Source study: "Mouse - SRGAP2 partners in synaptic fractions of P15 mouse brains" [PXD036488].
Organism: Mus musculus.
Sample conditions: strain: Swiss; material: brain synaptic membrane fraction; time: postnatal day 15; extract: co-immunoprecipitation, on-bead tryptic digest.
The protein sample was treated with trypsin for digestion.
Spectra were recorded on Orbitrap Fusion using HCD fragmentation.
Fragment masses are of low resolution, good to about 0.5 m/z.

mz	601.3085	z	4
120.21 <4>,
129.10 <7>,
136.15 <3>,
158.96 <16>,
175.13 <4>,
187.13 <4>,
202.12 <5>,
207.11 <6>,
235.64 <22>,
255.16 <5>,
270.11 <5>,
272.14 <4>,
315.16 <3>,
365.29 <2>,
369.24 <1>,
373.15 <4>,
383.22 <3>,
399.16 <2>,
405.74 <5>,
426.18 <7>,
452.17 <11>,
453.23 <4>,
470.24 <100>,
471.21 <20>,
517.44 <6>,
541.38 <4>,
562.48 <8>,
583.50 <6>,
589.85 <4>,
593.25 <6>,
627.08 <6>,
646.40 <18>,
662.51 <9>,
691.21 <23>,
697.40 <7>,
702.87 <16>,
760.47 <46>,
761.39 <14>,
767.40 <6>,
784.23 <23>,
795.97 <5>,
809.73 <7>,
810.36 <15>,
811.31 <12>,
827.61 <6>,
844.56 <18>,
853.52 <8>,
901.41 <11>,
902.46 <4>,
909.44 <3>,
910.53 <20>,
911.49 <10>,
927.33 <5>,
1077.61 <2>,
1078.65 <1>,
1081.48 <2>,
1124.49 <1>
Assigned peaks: y1 175.13 | y2 272.14 | y3 373.15 | y3++ 187.13 | y4 470.24 | y4++ 235.64 | y5 583.50 | y6 697.40 | y7 784.23 | b9 927.33 | b11 1081.48 | b11++ 541.38 | b12++ 589.85 | b13++ 646.40 | b14++ 702.87 | b15++ 760.47 | b16++ 810.36 | b17++ 853.52 | b18++ 910.53 | y2-NH3 255.16 | y4-H2O 452.17 | y7-NH3 767.40 | b9-H2O 909.44 | b17-H2O++ 844.56 | b18-H2O++ 901.41 | y4 iso1 471.21
Candidate: MSSHGKDPSPGPLIDVSNIPTPR [very high, 99%]
Theoretical neutral mass: 2401.2060 Da
Error: -0.5 ppm
Matched intensity: 67%
Backbone bonds with an ion: 13 of 22
Protein match: Exocyst complex component 4 (Exoc4, O35382)
Position in protein: 218-240
Taxon: Mus musculus
Precursor neutral mass: 2401.205 Da